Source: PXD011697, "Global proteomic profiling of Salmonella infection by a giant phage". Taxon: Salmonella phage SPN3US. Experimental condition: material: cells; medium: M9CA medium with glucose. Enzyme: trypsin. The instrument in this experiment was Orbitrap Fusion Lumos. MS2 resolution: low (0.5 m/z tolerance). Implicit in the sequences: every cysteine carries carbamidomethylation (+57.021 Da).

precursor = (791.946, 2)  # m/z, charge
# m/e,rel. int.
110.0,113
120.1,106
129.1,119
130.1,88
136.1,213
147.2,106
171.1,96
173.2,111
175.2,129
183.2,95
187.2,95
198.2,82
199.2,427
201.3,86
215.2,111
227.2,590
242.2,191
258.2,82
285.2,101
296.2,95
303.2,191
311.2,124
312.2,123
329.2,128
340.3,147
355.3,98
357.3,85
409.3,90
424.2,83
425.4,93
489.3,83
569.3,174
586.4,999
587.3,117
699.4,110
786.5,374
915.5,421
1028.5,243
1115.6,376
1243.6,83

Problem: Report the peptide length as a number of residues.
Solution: Peptide length = 14 residues.

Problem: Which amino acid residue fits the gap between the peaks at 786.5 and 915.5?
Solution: The gap amounts to 129.0; the matching residue is glutamate (E) at residue mass 129.0.

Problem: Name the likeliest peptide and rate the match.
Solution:
- LLLQSLESIPGEQR (confidence 0.99)

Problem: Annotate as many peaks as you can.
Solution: 175.2 = y1 | 303.2 = y2 | 489.3 = y4 | 586.4 = y5 | 699.4 = y6 | 786.5 = y7 | 915.5 = y8 | 1028.5 = y9 | 1115.6 = y10 | 1243.6 = y11 | 227.2 = b2 | 340.3 = b3 | 285.2 = y2-H2O | 569.3 = y5-NH3 | 199.2 = a2 | 587.3 = y5 isotope

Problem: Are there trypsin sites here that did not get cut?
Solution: None.